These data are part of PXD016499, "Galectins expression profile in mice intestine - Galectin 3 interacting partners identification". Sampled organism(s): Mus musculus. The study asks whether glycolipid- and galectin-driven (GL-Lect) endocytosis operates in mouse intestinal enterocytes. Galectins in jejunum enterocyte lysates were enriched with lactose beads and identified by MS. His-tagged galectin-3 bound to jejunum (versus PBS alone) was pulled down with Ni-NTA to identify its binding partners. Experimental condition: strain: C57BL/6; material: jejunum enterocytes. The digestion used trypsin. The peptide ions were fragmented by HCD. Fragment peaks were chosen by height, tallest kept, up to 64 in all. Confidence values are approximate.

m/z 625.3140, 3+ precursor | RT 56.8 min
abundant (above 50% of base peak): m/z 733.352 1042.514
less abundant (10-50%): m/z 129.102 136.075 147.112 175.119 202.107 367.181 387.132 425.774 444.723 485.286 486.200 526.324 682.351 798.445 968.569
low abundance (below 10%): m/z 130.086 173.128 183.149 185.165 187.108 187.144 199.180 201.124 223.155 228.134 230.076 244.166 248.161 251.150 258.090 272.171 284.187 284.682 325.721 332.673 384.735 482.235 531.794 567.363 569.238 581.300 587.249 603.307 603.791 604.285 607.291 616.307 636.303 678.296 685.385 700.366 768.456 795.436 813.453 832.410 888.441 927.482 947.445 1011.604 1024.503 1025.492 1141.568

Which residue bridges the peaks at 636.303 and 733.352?
Taking the difference yields 97.049, in agreement with proline (P), residue mass 97.053.

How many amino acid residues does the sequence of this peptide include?
16 residues.

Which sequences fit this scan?
EDVRVTLNDVPC(+57.02)EVTK
Certainty: 99%

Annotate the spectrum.
129.10: y1-H2O
130.09: y1-NH3
147.11: y1
173.13: internal VT-CO
201.12: internal VT
228.13: internal LN
230.08: internal ND
248.16: y2
258.09: internal PC(+57.02)
367.18: y6(2+)
387.13: internal PC(+57.02)E
482.24: b4-H2O
486.20: internal VPC(+57.02)E
581.30: b5-H2O
587.25: internal PC(+57.02)EVT
636.30: y5
682.35: b6-H2O
700.37: b6
733.35: y6
795.44: b7-H2O
813.45: b7
832.41: y7
927.48: b8
947.45: y8
1024.50: b9-H2O
1025.49: b9-NH3
1042.51: b9
1141.57: b10

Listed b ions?
b6, b7, b8, b9 and b10.

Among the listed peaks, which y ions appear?
y1, y2, y5, y6, y7 and y8.